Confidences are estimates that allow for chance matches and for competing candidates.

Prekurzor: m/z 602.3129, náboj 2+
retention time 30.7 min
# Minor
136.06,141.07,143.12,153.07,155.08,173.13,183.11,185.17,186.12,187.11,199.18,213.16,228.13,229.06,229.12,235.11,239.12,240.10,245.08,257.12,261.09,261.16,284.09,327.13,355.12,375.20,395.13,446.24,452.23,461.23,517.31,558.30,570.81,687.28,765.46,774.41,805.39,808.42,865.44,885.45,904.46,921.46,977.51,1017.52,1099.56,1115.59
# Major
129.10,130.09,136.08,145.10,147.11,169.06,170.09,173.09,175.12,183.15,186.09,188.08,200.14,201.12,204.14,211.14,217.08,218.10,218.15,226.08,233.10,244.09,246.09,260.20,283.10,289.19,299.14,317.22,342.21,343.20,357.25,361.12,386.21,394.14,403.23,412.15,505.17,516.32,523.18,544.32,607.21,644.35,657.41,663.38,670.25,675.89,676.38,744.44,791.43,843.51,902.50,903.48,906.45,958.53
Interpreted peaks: 175.12 (y1); 544.32 (y5); 657.41 (y6); 744.44 (y7); 843.51 (y8); 958.53 (y9); 246.09 (b2); 361.12 (b3); 229.06 (b2-NH3); 218.10 (a2)
Candidates, best first:
1) NMDVSIANALR | confident, 99%
Calculated monoisotopic mass: 1202.6078 Da; Cleavages seen: 6 of 10; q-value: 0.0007; Measured neutral mass: 1202.611 Da

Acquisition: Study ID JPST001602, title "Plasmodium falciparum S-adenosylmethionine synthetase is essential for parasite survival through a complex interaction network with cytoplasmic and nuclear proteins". Experimental condition: organism: Plasmodium falciparum; strain: NF54; extract: streptavidin pull-down of biotinylated proteins; method: nanoLC-MS/MS Orbitrap Exploris 480 DDA positive mode. Proteins were digested with trypsin. Fragmentation technique: HCD.